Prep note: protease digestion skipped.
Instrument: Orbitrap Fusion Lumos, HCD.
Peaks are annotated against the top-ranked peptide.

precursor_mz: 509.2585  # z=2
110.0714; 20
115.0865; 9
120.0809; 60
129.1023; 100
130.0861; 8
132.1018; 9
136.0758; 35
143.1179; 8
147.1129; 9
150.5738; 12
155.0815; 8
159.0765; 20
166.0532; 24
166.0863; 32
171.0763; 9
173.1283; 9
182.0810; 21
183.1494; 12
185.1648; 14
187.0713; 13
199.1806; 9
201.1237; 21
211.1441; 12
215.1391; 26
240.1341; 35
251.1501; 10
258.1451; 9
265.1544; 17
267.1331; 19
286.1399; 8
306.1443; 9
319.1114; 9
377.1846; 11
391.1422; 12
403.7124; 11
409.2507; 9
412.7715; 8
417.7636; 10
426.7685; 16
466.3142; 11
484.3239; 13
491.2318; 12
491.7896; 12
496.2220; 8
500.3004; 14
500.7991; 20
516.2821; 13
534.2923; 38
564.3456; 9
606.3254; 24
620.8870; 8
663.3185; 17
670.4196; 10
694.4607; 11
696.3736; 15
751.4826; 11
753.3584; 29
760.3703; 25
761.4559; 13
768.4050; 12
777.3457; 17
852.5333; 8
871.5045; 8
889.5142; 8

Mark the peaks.
120.0809 = immonium F, 240.1341 = b2-18, 258.1451 = b2, 265.1544 = y2, 377.1846 = b7(2+), 496.2220 = int(PPPGM(+15.99)), 606.3254 = b6, 663.3185 = y6, 696.3736 = y7-64, 753.3584 = b7, 760.3703 = y7

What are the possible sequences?
KEPPPGM(+15.99)FV
Confidence: 0.99
Probably mixed in: KQKVPLGTF, 2+, precursor 509.31. Ions: 166.0863 = y1, 267.1331 = y2, 484.3239 = b4, 534.2923 = y5, 694.4607 = b6, 751.4826 = b7, 761.4559 = y7, 852.5333 = b8, 889.5142 = y8